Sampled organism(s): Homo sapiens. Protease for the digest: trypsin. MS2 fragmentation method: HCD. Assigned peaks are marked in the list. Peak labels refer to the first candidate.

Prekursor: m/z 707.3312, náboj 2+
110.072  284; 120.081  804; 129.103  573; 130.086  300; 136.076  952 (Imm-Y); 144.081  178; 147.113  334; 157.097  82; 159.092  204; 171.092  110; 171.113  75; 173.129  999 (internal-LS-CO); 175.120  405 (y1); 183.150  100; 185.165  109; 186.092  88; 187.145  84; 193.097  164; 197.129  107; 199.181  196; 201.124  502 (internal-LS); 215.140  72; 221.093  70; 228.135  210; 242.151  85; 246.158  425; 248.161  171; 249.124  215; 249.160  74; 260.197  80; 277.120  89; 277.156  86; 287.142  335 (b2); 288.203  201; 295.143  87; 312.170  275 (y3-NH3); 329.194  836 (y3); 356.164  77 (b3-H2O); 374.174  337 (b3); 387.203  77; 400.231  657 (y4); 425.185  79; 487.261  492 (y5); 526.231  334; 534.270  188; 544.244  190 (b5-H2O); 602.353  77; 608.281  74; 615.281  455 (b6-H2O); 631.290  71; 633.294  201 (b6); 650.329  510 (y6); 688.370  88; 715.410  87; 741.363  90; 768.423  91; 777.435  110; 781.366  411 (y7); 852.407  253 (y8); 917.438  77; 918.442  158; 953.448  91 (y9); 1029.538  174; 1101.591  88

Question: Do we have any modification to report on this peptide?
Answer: Yes, record acetylation on the N-terminus.

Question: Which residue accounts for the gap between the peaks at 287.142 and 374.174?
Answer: The separation is 87.032, consistent with serine (S) at residue mass 87.032.

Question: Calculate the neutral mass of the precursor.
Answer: Take the m/z, subtract 1.00728, multiply what remains by 2, and you get 1412.648 Da.

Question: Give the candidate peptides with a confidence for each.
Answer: (+42.01)-MLSSTAMYSAPGR (99%)

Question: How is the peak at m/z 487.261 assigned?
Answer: You are looking at y5 at m/z 487.261, which corresponds to the last 5 residues (SAPGR), charge 1+.

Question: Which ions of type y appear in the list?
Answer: y1, y3, y4, y5, y6, y7, y8 and y9.

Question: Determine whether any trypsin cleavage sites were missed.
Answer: No, none.

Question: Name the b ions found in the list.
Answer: b2, b3 and b6.